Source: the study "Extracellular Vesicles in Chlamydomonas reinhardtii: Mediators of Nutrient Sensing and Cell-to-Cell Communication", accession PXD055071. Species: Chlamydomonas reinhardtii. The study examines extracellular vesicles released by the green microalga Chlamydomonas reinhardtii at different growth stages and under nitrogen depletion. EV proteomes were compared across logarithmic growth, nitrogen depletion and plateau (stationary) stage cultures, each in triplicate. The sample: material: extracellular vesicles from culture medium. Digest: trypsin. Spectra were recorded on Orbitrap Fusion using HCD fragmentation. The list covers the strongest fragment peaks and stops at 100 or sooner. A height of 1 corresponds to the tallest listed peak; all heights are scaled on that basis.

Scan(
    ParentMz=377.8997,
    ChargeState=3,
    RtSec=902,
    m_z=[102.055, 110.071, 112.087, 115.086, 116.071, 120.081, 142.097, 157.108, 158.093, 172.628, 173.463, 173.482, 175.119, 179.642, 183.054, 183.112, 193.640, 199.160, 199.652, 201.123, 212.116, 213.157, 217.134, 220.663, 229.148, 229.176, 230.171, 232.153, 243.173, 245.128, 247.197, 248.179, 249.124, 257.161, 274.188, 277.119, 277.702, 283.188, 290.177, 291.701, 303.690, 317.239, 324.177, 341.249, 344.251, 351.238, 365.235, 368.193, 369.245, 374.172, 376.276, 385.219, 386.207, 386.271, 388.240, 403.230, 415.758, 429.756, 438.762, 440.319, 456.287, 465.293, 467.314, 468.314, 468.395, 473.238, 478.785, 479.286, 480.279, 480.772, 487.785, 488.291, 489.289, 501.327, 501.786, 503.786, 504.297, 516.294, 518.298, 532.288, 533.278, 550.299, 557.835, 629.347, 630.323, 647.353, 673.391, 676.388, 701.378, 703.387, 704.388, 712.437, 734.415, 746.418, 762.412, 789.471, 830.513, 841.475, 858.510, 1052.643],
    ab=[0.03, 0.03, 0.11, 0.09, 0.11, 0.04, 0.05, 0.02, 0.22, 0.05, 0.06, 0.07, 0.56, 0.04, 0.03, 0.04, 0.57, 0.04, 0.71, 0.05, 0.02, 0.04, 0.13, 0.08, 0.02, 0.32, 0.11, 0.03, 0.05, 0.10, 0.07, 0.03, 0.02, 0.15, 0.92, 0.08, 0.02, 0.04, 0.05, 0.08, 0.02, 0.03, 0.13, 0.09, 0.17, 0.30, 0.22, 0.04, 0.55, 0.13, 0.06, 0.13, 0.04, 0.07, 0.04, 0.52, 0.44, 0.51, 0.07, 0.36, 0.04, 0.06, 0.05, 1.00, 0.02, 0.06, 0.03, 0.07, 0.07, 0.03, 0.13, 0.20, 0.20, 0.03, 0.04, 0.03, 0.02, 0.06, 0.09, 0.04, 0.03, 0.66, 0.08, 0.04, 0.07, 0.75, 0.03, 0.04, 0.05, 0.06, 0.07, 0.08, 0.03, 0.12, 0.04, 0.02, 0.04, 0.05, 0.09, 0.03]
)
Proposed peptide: (tmt)-RVPFEVR (prob. 0.99)
Mods: a TMT 6/10/11-plex tag on the N-terminus
Monoisotopic mass: 1130.6763 Da
Precursor error: +0.8 ppm
Explained intensity: 58%
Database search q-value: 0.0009
Organism: Chlamydomonas reinhardtii
Precursor neutral mass: 1130.677 Da
Residues whose order the peaks leave open: none
What each peak is: Imm-E 102.055, Imm-R-NH3 112.087, Imm-F 120.081, y1-H2O 157.108, y1-NH3 158.093, y1 175.119, b1++ 193.640, internal-PF-CO 217.134, whole tag 230.171, b2++ 243.173, internal-PF 245.128, internal-FE-CO 249.124, y2-NH3 257.161, y2 274.188, internal-FE 277.119, b3-NH3++ 283.188, b3++ 291.701, y5++ 324.177, b4++ 365.235, internal-PFE 374.172, y3-H2O 385.219, y3-NH3 386.207, b1 386.271, y3 403.230, b5++ 429.756, b2-NH3 468.314, internal-VPFE 473.238, b6++ 479.286, y4-H2O 532.288, y4-NH3 533.278, y4 550.299, y5-H2O 629.347, y5-NH3 630.323, y5 647.353, b4-NH3 712.437, y6 746.418, a5 830.513, b5-NH3 841.475, b5 858.510